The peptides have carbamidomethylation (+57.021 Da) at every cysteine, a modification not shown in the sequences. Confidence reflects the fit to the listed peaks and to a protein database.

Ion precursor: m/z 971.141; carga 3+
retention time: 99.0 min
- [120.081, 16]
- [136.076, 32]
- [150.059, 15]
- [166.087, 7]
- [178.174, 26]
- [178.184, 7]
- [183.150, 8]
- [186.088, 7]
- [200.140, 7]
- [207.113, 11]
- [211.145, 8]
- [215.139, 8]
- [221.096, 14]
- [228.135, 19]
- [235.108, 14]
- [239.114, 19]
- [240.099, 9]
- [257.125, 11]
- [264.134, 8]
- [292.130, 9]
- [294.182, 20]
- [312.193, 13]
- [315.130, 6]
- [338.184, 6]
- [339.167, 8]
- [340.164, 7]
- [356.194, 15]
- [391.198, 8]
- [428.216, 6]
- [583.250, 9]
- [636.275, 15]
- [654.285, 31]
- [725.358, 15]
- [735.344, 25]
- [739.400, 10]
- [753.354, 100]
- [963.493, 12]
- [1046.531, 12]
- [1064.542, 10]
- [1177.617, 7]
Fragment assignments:
* 120.081 = imm. F
* 136.076 = imm. Y
* 150.059 = y1
* 183.150 = PL-28 internal
* 186.088 = GQ internal
* 200.140 = VQ-28 internal
* 207.113 = FS-28 internal
* 211.145 = PL internal
* 215.139 = LT internal
* 221.096 = y2
* 228.135 = VQ internal
* 235.108 = FS internal
* 239.114 = b2
* 257.125 = QQ internal
* 292.130 = b5(2+)
* 294.182 = PLT-18 internal
* 312.193 = PLT internal
* 315.130 = QDA internal
* 340.164 = b3
* 356.194 = VQQ internal
* 391.198 = YVQ internal
* 428.216 = LGQE internal
* 583.250 = b5
* 636.275 = b6-18
* 654.285 = b6
* 725.358 = a7
* 735.344 = b7-18
* 753.354 = b7
* 963.493 = b9
* 1046.531 = b10-18
* 1064.542 = b10
* 1177.617 = b11
ID: THTQDAVPLTLGQEFSGYVQQVQYAM
Match confidence: 90%
Formula: C129H195N33O42S | Calculated mass: 2910.3858 Da | Explained intensity: 86% | Bond coverage: 10 of 25 | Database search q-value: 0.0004 | Organism: Mus musculus | Observed mass: 2910.401 Da | Residues whose order the peaks leave open: T1-H2, Q4-D5, P8-L9, G12-Y24

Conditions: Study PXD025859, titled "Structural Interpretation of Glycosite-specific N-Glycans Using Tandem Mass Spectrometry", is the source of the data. Experimental condition: organism: Mus musculus; material: brain; treatment: untreated; extract: MAX glycopeptide enrichment. Digestion of the proteins employed trypsin. Spectra were acquired by HCD fragmentation; the instrument was Orbitrap Fusion Lumos.